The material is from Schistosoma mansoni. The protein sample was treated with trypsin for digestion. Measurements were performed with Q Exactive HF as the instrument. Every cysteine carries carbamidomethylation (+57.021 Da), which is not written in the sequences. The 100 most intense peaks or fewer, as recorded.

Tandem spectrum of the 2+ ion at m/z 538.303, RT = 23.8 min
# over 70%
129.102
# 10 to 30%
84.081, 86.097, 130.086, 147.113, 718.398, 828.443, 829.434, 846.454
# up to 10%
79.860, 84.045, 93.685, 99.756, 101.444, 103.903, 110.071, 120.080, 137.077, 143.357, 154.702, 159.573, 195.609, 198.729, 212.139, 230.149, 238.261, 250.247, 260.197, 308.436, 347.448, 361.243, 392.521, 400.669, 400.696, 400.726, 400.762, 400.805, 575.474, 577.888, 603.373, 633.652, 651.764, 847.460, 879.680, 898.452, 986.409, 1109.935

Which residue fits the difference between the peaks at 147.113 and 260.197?
Measured gap 113.084 versus residue mass 113.084: a match to leucine or isoleucine (L/I).

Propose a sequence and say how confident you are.
TKQDLETLK
Estimated probability: 99%

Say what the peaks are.
84.045	immonium E-H2O
84.081	immonium K-NH3
86.097	immonium L/I
129.102	y1-H2O
130.086	y1-NH3
147.113	y1
212.139	b2-H2O
230.149	b2
260.197	y2
361.243	y3
603.373	y5
718.398	y6
828.443	y7-H2O
829.434	y7-NH3
846.454	y7
847.460	y7 13C

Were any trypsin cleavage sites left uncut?
The missed-cleavage count is 1, with no cut after K2.

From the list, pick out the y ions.
y1, y2, y3, y5, y6 and y7.

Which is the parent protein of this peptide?
Endoplasmic reticulum transmembrane protein (Q15ET3), residues 194 to 202 (shared; other genes: 1).